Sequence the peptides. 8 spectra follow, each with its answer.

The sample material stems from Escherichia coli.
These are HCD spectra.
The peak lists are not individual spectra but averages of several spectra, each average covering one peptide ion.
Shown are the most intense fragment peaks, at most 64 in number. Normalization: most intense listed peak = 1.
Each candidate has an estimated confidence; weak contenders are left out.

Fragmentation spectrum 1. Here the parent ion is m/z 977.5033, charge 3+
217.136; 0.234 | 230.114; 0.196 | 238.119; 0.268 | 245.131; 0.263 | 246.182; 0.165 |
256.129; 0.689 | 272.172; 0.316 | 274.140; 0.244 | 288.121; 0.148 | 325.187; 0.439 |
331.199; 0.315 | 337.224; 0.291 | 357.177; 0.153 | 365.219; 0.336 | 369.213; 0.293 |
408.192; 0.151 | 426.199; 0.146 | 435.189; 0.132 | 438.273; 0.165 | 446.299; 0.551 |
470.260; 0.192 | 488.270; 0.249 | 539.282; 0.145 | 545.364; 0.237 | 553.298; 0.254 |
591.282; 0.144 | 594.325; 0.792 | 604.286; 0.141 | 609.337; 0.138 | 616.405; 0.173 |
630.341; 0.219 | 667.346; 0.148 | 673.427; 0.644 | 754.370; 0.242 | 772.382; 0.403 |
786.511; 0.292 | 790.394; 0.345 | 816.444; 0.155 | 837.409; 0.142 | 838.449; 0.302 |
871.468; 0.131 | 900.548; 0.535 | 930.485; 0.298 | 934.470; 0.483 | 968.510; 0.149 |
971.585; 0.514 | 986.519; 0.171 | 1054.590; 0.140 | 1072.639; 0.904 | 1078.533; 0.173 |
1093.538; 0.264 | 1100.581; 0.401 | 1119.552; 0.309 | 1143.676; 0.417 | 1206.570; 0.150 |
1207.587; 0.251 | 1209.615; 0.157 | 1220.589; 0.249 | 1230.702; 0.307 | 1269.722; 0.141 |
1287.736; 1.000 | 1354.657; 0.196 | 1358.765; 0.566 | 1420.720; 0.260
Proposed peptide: TTITS[Malonyl]GGTPVQIDNTAGSATANLGAVSLVK (probable)
PTMs: malonylation on S5; Molecular formula: C123H208N34O48; Protein's organism: Escherichia coli; Residues the ladder does not order: T1-T15, S27-L28, V29-K30
Ion assignments: {"y14": 1287.736, "y11": 1072.639, "internal GTP": 256.129, "y7": 673.427, "y15": 1358.765, "y4": 446.299, "y9": 900.548, "y10": 971.585, "internal PVQ": 325.187, "y12": 1143.676, "y13": 1230.702, "y8": 786.511, "internal GTP-H2O": 238.119, "internal PVQID": 553.298, "y5": 545.364, "internal TAG": 230.114, "y6": 616.405, "internal PVQI": 438.273, "y2": 246.182, "internal QID": 357.177, "internal PVQIDN": 667.346, "y14-H2O": 1269.722}

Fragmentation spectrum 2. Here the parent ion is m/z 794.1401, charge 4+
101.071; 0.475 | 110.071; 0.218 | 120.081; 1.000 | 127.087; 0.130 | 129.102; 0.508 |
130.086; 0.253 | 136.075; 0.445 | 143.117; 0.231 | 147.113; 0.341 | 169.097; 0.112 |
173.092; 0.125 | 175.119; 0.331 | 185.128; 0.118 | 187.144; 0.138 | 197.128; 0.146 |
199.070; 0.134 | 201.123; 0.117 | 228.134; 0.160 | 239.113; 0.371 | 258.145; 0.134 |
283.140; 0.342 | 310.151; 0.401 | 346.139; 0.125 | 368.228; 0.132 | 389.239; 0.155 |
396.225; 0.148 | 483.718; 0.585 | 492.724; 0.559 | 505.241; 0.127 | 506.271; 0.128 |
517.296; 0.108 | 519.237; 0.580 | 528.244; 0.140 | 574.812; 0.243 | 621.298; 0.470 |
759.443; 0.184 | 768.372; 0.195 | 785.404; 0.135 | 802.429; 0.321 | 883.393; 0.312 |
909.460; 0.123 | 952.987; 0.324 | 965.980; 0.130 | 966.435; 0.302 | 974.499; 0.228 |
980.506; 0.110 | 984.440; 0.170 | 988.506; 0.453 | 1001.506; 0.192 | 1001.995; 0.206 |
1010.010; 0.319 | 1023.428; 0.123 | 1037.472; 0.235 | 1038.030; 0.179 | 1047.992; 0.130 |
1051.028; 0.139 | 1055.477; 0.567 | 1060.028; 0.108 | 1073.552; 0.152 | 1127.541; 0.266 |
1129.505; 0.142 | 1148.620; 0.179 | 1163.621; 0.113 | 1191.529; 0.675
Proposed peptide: THAPVDFDTAVASTITSHD[Carboxy]AGYINKQLEK (probable)
PTMs: carboxylation on D19; Molecular formula: C138H213N37O49; Protein's organism: Escherichia coli; Residues the ladder does not order: T1-H2, P4-V5, V11-K25, L27-E28
Ion assignments: {"immonium F": 120.081, "b9-H2O++": 483.718, "b10-H2O++": 519.237, "b10": 1055.477, "b9++": 492.724, "y1-H2O": 129.102, "immonium Q": 101.071, "b6": 621.298, "immonium Y": 136.075, "b3": 310.151, "b2": 239.113, "y1": 147.113, "b8": 883.393, "b9-H2O": 966.435, "y1-NH3": 130.086, "b10-H2O": 1037.472, "immonium H": 110.071, "y18-NH3++": 1001.995, "b7": 768.372, "b9": 984.440, "internal IN": 228.134, "y3": 389.239, "internal PV": 197.128, "b10++": 528.244, "y19-H2O++": 1051.028, "y2-H2O": 258.145, "y17-H2O++": 965.980, "b5": 506.271, "internal TA": 173.092, "internal AP": 169.097, "y4": 517.296, "y19++": 1060.028}

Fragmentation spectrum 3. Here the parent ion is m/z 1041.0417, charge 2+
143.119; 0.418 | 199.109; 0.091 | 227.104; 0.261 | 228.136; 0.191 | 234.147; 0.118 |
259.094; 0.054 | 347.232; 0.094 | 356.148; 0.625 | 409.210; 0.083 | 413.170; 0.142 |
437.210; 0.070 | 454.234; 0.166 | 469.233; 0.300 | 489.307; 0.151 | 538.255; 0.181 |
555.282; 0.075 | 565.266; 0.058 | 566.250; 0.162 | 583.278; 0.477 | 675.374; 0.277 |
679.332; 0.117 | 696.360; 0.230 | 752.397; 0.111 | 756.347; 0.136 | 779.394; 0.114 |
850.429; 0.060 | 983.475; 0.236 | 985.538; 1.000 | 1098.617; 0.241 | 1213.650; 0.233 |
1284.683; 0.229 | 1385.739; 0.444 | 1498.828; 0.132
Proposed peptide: [Carbamidomethyl]-LGPEEITADIPNVGEAALSK (probable); or LGPE[Carbamidomethyl]EITADIPNVGEAALSK (outside chance)
PTMs: carbamidomethylation on the N-terminus; Molecular formula: C90H149N23O33; Protein's organism: Escherichia coli; Residues the ladder does not order: L1-G2, P3-E4, P11-V13, G14-E15, S19-K20
Ion assignments for the first candidate: {"y10": 985.538, "internal PEE": 356.148, "b5": 583.278, "y14": 1385.739, "a1": 143.119, "internal PEEI": 469.233, "y7": 675.374, "internal PE": 227.104, "y11": 1098.617, "b9": 983.475, "y12": 1213.650, "b6": 696.360, "y13": 1284.683, "b2": 228.136, "b4": 454.234, "y5": 489.307, "internal GPEE": 413.170, "y15": 1498.828, "y2": 234.147, "b7-H2O": 779.394, "y3": 347.232, "internal PE-CO": 199.109, "a5": 555.282, "b8-H2O": 850.429, "b5-H2O": 565.266, "internal EE": 259.094}

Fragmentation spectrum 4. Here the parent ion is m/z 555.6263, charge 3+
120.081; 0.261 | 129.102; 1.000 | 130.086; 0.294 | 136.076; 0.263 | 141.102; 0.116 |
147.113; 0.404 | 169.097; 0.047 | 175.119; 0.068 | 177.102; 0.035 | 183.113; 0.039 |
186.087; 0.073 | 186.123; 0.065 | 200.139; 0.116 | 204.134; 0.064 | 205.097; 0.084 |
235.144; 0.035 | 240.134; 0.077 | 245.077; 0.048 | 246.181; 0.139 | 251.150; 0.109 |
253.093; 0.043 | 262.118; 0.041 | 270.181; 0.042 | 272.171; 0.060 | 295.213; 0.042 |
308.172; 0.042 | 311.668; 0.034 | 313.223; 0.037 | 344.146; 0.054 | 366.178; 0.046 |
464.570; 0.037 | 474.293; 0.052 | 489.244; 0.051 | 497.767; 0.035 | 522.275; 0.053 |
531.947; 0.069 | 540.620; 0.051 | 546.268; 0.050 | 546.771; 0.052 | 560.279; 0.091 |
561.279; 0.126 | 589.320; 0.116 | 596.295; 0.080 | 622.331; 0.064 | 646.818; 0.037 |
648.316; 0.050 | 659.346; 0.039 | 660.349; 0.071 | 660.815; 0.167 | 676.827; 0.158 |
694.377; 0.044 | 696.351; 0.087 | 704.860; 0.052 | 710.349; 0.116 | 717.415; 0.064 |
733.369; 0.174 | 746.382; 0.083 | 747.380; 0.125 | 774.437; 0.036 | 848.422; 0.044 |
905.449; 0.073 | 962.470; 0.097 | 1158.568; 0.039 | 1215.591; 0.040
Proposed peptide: AKLH[Carbamidomethyl]DYYKDEVVK (probable); or AKLHD[Carbamidomethyl]YYKDEVVK (outside chance)
PTMs: carbamidomethylation on H4; Molecular formula: C76H117N19O23; Protein's organism: Escherichia coli; Residues the ladder does not order: none
Ion assignments for the first candidate: {"y1-H2O": 129.102, "y1": 147.113, "y1-NH3": 130.086, "immonium Y": 136.076, "y11++": 733.369, "b10++": 660.815, "y10++": 676.827, "y2": 246.181, "y5": 589.320, "b11++": 710.349, "b2": 200.139, "b9++": 596.295, "y12+++": 531.947, "y6": 717.415, "b5": 622.331, "internal DEV": 344.146, "y8++": 522.275, "y4": 474.293, "y11+++": 489.244, "b3-H2O": 295.213, "b2-NH3": 183.113, "y9": 1158.568, "b3": 313.223, "b5++": 311.668}

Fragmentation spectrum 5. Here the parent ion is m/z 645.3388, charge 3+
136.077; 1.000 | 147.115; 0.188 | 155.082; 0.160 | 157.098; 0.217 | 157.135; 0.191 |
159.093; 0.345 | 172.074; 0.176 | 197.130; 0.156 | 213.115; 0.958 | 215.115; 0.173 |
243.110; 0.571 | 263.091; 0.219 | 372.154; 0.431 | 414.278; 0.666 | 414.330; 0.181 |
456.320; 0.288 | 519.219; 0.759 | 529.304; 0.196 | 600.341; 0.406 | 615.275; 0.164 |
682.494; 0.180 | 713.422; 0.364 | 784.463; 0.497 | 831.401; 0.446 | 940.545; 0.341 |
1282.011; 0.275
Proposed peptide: [Carbamidomethyl]-NAEFLQAYGVAIADGPLK (secure)
PTMs: carbamidomethylation on the N-terminus; Molecular formula: C88H136N22O27; Protein's organism: Escherichia coli; Residues the ladder does not order: L5-A7, G9-V10, G15-L17
Ion assignments: {"immonium Y": 136.077, "b4": 519.219, "y4": 414.278, "b2": 243.110, "y8": 784.463, "b7": 831.401, "b3": 372.154, "y6": 600.341, "y7": 713.422, "y10": 940.545, "internal GV": 157.098, "y5": 529.304, "y1": 147.115, "b1": 172.074, "a2": 215.115, "b5-NH3": 615.275, "internal GP": 155.082}

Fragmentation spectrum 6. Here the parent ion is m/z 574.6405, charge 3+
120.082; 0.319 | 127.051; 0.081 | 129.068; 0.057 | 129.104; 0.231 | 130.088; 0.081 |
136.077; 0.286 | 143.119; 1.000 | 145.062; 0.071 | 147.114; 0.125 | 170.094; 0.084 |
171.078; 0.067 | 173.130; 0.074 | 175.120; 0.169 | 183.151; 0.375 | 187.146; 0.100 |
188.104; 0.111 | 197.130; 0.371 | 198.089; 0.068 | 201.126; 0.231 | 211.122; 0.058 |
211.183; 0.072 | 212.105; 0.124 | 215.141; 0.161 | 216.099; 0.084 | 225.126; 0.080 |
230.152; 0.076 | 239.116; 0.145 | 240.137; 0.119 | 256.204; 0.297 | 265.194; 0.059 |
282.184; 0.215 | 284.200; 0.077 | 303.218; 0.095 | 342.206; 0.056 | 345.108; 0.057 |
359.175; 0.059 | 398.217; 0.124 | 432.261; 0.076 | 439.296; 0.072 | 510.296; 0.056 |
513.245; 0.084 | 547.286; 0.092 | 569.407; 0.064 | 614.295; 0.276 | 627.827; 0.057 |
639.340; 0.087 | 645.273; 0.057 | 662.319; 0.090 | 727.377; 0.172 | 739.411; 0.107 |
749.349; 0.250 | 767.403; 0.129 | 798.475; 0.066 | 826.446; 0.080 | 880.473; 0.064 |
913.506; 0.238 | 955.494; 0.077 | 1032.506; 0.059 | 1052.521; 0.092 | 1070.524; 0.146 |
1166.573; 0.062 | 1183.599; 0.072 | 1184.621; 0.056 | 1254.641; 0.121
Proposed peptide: GSLPIALDEVITDGH[Carbamidomethyl]K (secure)
PTMs: carbamidomethylation on H15; Molecular formula: C75H124N20O26; Protein's organism: Escherichia coli; Residues the ladder does not order: G1-S2, L3-I5, G14-H15
Ion assignments: {"y5": 614.295, "y1-H2O": 129.104, "internal PIA": 282.184, "y6": 727.377, "y9": 1070.524, "y1": 147.114, "y3": 398.217, "y11": 1254.641, "b3-H2O": 240.137, "y9-H2O": 1052.521, "internal PIALDE": 639.340, "y4": 513.245, "y1-NH3": 130.088, "b2-H2O": 127.051, "y7": 826.446, "y8": 955.494, "a3": 230.152, "y10": 1183.599, "b2": 145.062, "y10-NH3": 1166.573, "y11++": 627.827, "internal EVI": 342.206, "internal PIALD": 510.296, "y10 13C": 1184.621}

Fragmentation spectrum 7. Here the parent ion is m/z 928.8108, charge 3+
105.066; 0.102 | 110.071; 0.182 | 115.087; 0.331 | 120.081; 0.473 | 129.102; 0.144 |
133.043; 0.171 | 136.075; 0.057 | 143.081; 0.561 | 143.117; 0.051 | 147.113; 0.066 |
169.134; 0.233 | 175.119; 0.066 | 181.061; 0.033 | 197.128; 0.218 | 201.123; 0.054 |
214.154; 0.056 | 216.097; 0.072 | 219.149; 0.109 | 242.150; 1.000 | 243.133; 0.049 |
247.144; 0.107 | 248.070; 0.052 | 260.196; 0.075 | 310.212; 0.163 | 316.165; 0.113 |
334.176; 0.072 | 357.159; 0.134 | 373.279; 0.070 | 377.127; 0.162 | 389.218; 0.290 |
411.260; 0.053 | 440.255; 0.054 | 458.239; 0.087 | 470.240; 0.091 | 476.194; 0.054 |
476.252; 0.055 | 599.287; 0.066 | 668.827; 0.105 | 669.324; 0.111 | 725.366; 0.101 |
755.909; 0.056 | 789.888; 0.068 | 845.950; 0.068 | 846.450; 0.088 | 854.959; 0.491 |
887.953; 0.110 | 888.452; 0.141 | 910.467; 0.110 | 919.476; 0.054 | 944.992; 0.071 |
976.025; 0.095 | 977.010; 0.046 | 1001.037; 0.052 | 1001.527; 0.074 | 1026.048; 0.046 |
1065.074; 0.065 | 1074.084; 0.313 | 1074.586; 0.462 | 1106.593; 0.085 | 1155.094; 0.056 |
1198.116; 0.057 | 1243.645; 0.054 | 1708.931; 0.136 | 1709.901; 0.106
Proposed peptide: VVF[Nitro]SC[Carbamidomethyl]PVLEPTGPLHTQFGYHIIK (probable)
PTMs: nitration on F3 and carbamidomethylation on C5; Molecular formula: C129H194N32O35S; Protein's organism: Escherichia coli; Residues the ladder does not order: V1-C5, P6-V7, P10-T11, G12-L14, T16-H21
Ion assignments: {"y15++": 854.959, "immonium F": 120.081, "y19++ 13C": 1074.586, "y19++": 1074.084, "immonium H": 110.071, "immonium C(cam)": 133.043, "internal PVL": 310.212, "y1-H2O": 129.102, "y15": 1708.931, "internal C[Carbamidomethyl]PV": 357.159, "y16-H2O++": 910.467, "y17++": 976.025, "internal C[Carbamidomethyl]PVL": 470.240, "y15-NH3++": 846.450, "y9": 1106.593, "y2": 260.196, "y3": 373.279, "y15-H2O++": 845.950, "y1": 147.113, "y19-H2O++": 1065.074, "immonium Y": 136.075, "y13++": 755.909, "y16++": 919.476, "y10": 1243.645}

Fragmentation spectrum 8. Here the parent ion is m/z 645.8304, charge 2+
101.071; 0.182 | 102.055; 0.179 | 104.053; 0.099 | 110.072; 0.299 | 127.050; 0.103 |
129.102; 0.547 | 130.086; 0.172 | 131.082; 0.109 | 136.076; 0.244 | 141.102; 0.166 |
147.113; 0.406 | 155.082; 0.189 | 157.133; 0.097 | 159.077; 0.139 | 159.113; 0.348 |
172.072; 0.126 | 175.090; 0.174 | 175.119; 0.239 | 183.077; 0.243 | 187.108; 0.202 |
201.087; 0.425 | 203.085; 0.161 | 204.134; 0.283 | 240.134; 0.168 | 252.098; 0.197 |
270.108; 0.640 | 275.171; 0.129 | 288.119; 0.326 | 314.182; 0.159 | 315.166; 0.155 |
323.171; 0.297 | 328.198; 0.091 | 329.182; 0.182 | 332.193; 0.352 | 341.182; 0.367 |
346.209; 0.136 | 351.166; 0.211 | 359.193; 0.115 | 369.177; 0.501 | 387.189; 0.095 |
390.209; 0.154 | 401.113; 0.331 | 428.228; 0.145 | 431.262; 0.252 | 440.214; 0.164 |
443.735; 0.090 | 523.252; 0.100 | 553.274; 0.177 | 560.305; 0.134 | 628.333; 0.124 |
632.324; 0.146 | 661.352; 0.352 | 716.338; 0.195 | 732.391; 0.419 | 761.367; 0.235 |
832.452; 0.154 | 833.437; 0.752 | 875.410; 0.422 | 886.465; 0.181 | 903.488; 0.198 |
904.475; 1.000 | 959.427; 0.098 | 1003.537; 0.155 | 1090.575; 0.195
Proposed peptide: EASVATATQ[Deamidated]VQGK (secure)
PTMs: deamidation on Q9; Molecular formula: C53H91N15O22; Protein's organism: Escherichia coli; Residues the ladder does not order: E1-A2
Ion assignments: {"y9": 904.475, "y8": 833.437, "b3-H2O": 270.108, "y1-H2O": 129.102, "b4-H2O": 369.177, "b2": 201.087, "y7": 732.391, "y1": 147.113, "y6": 661.352, "y3": 332.193, "b3": 288.119, "y2": 204.134, "y4": 431.262, "b2-H2O": 183.077, "y2-NH3": 187.108, "y11": 1090.575, "internal ASVA": 329.182, "immonium Q": 101.071, "y9-H2O": 886.465, "a1": 102.055, "y1-NH3": 130.086, "b5-H2O": 440.214, "y3-H2O": 314.182, "y3-NH3": 315.166, "y10": 1003.537, "internal AS": 159.077, "y5": 560.305, "a4": 359.193, "internal AS-CO": 131.082, "b4": 387.189, "y9-H2O++": 443.735}